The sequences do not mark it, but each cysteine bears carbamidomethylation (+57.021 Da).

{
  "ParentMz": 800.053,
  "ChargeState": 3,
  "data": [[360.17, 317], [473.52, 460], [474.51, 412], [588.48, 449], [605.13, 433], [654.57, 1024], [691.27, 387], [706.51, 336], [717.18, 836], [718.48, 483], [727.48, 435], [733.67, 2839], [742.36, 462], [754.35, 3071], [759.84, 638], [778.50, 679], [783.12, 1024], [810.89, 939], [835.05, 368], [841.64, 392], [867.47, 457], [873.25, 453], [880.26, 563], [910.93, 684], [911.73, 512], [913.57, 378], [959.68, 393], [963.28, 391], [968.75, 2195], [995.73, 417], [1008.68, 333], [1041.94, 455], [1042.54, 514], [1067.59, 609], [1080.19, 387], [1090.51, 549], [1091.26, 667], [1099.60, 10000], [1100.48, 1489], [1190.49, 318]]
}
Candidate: SLDM[Oxidation]DSIIAEVKAQ[Deamidated]YEDIANR, 90%
Molecular formula: C101H164N26O39S
Matched intensity: 67%
Protein match: Keratin, type II cytoskeletal 8 (KRT8, P05787)
Location: 253-273
Protein's organism: Homo sapiens
Neutral mass: 2397.137 Da
Stretches of unproven order: S1-L2, A9-E10, K12-Q14, D17-I18, A19-R21
Marked peaks: 360.17 (y3); 588.48 (y5); 717.18 (y6); 654.57 (y11^2); 754.35 (y13^2); 810.89 (y14^2); 867.47 (y15^2); 910.93 (y16^2); 968.75 (y17^2); 1041.94 (y18^2); 1099.60 (y19^2); 733.67 (y19^3); 778.50 (b7); 1190.49 (b11); 759.84 (b14^2); 841.64 (b15^2)

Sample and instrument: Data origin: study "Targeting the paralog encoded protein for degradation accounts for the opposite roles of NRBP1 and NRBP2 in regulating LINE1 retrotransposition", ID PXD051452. In terms of species, the sample is from Homo sapiens. Conditions of this sample: strain: MCF-7; material: cells; extract: immunoprecipitate, in-gel trypsin digest. Proteolytic enzyme: trypsin. MS2 resolution: low (0.5 m/z tolerance).